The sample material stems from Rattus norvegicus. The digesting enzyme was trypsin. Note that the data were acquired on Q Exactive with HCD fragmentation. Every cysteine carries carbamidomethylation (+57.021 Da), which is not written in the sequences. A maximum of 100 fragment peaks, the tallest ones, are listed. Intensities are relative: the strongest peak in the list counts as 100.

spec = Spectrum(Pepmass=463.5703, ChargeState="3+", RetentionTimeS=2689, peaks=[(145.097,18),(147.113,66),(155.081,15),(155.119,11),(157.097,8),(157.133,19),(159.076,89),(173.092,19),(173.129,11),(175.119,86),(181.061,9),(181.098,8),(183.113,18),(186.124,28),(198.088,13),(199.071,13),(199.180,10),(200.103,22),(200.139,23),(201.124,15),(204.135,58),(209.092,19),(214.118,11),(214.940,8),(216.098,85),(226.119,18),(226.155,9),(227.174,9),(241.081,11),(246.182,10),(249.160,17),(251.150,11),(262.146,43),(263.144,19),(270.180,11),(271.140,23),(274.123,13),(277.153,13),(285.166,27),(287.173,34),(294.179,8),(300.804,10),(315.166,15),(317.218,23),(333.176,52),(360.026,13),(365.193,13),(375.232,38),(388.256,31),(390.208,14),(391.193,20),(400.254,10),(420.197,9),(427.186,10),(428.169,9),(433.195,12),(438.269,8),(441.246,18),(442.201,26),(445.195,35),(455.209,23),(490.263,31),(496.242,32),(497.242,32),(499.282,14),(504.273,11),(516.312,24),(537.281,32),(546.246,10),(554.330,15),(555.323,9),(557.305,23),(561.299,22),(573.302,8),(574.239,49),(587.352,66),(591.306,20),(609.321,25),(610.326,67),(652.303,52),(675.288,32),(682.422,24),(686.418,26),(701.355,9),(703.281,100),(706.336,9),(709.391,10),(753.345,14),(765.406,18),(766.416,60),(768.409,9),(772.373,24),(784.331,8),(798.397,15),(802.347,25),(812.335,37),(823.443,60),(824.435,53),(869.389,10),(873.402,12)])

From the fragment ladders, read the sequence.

The neutral mass is 1387.689 Da for the 3+ precursor at m/z 463.5703.

y series read C-terminus first; origin at water plus a proton (19.018):
y1 147.113: +128.095 = K
y2 204.135: +57.022 = G
y3 317.218: +113.083 = L/I
y4 388.256: +71.038 = A
y5 516.312: +128.056 = Q
y6 587.352: +71.040 = A
y7 686.418: +99.066 = V
Delta mass, final y ion to intact peptide (MH+): 702.28 = residues left unassigned

Reading from the N-terminal end, the b series starts at a proton (1.007):
b2 285.166: +284.159 = possibly Q + R
b3 445.195: +160.029 = C(+57.02)
b4 574.239: +129.044 = E
b5 703.281: +129.042 = E
b6 802.347: +99.066 = V

Putting the steps together: <gap 284.159>CEEVAQALGK. This is not a full sequence. L is written for L/I.

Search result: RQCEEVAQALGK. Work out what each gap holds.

Gap 284.159 -> RQ (284.160)
Total: 1387.688 Da calculated, 1387.689 Da from the precursor.

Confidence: high
Assigned peaks: 147.113 -> y1; 204.135 -> y2; 317.218 -> y3; 388.256 -> y4; 516.312 -> y5; 587.352 -> y6; 294.179 -> y6(2+); 686.418 -> y7; 285.166 -> b2; 445.195 -> b3; 574.239 -> b4; 703.281 -> b5; 802.347 -> b6; 186.124 -> y2-18; 499.282 -> y5-17; 427.186 -> b3-18; 428.169 -> b3-17; 784.331 -> b6-18; 546.246 -> a4; 675.288 -> a5; 271.140 -> internal-AQA
Probably mixed in: TGGVLYADK, charge 2, m/z 462.25; its peaks: 159.076 -> b2; 216.098 -> b3; 315.166 -> b4; 333.176 -> y3; 496.242 -> y4; 609.321 -> y5